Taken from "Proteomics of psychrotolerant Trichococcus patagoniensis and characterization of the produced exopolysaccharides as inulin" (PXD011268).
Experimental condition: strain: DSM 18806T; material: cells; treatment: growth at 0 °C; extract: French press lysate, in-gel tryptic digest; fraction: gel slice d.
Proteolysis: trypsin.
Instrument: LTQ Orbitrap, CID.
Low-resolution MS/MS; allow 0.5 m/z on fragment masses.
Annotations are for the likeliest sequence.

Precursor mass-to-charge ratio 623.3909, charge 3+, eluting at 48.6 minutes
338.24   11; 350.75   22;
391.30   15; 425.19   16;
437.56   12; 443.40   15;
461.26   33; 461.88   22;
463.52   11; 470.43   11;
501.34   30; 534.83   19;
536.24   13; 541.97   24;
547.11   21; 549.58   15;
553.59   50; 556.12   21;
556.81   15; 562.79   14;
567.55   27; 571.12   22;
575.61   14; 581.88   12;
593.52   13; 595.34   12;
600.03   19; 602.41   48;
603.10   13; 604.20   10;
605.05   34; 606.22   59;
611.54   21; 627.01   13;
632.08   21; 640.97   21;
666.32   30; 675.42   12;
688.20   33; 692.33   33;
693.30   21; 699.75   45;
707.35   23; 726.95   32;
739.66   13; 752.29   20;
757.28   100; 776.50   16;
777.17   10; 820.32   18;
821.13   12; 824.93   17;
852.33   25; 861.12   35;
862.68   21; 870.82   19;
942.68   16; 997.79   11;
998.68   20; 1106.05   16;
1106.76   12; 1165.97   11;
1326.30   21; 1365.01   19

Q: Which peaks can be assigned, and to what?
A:
470.43	y4
350.75	y6 2+
757.28	y7
536.24	y10 2+
443.40	b9 2+
998.68	b10
556.81	b11 2+
699.75	b14 2+

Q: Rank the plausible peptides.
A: VKIVSSIASLIGETPIIK
Reliability: almost certain

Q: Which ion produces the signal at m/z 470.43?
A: m/z 470.43, ion y4, the last 4 residues (PIIK), charge 1+.

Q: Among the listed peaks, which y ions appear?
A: y4, y6, y7 and y10.